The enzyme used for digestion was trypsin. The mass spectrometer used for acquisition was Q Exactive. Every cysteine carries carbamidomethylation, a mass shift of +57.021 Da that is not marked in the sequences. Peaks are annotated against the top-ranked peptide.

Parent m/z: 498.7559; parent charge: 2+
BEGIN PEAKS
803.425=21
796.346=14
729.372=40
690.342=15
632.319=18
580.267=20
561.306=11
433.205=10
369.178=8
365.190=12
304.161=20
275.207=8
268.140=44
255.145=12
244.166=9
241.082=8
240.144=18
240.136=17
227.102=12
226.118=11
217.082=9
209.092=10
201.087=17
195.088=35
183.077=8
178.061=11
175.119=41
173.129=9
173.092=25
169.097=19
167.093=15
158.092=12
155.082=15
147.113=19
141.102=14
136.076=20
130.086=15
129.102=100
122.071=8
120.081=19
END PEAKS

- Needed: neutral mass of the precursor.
  (m/z − 1.00728) × 2 = 995.497 Da.

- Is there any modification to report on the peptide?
  Yes, it has cyclisation to pyroglutamate on the N-terminus.

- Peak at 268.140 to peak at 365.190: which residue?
  Difference 97.050, in line with proline (P) (residue mass 97.053).

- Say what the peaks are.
  y1+ +R 175.119
y5+ 632.319
y6+ +P 729.372
b2+ +[-17.0265]-QR 268.140
b3+ +P 365.190
y1-NH3+ 158.092
a2+ 240.144

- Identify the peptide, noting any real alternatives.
  [-17.0265]-QRPPVTCR
Estimated confidence: 99%
Other possibilities: n/a

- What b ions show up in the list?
  b2 and b3.

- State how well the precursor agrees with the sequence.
  The calculated m/z equals 498.7558; accordingly, the error equals +0.2 ppm.